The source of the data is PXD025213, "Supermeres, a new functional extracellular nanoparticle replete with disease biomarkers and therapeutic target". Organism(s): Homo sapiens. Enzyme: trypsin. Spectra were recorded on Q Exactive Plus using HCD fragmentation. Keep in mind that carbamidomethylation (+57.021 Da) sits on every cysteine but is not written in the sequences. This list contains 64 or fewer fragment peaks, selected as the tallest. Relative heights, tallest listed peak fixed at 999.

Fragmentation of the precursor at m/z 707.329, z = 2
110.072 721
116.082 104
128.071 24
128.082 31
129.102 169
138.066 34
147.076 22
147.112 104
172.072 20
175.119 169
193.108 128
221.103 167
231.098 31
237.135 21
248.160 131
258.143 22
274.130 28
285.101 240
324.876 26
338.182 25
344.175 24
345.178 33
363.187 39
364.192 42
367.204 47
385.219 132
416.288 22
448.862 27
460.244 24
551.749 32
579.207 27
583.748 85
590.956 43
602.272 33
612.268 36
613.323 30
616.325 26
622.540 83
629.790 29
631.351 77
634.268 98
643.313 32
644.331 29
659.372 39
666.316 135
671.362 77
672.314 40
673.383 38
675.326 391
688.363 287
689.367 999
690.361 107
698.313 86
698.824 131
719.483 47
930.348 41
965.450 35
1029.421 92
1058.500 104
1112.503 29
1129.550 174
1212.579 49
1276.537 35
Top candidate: HM(+15.99)ATTQDEVHTK
Confidence in the match: secure
Lower-ranked matches: nothing close
Mods: oxidation on M2
Formula: C57H92N18O22S
Calculated mass: 1412.6354 Da
Protein match: Lymphocyte antigen 75 (LY75, O60449)
Protein positions: 1265-1276
Observed mass: 1412.643 Da
Order not fixed by the main ion series: H1-M2, T4-D7
Peak assignments: 110.072 H immonium | 675.326 p-CH4SO++ | 285.101 b2 | 1129.550 y10 | 129.102 y1-H2O | 221.103 b2-CH4SO | 385.219 y3 | 248.160 y2 | 1058.500 y9 | 147.112 y1 | 634.268 b11++ | 1029.421 b9 | 698.313 p-H2O++ | 583.748 b10++ | 1212.579 y11-CH4SO | 367.204 y3-H2O | 930.348 b8 | 613.323 y5 | 629.790 y11-H2O++ | 1112.503 y10-NH3 | 338.182 internal VHT